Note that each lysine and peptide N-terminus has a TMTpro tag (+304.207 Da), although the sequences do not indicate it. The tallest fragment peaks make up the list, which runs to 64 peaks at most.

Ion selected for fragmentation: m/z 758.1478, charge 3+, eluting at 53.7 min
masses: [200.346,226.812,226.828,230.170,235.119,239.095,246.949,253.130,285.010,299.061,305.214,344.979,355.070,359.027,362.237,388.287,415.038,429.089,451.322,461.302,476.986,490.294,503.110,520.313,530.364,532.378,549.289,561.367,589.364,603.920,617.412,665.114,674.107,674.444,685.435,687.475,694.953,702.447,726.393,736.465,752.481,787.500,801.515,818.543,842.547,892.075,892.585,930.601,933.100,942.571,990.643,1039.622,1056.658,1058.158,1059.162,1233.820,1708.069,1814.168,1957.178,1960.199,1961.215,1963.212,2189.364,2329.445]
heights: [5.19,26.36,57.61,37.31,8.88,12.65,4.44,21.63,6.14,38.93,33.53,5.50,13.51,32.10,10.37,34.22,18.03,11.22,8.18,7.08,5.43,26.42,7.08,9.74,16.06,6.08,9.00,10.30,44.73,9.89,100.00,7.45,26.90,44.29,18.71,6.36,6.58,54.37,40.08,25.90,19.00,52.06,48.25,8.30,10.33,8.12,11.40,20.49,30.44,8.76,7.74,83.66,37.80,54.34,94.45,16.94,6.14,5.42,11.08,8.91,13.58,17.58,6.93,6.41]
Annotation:
253.130 y2
685.435 y3
942.571 y6
1039.622 y7
520.313 y7^2+
736.465 y8^2+
842.547 y10^2+
892.075 y11^2+
362.237 b1
490.294 b2
589.364 b3
702.447 b4
801.515 b5
1233.820 b6
617.412 b6^2+
235.119 y2-H2O
561.367 a3
787.500 internal PGTVK
305.214 cleaved tag
First choice: GQVLVKPGTVKPH, confident
Modifications: only the fixed ones; Calculated monoisotopic mass: 2271.4249 Da; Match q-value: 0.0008; Protein match: Elongation factor Tu (tuf, Q6MJ00); Location: 292-304; Protein's organism: Bdellovibrio bacteriovorus; Measured neutral mass: 2271.422 Da; Specificity: one end was not made by the enzyme

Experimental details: Proteolysis: trypsin. MS/MS acquired on Orbitrap Fusion Lumos.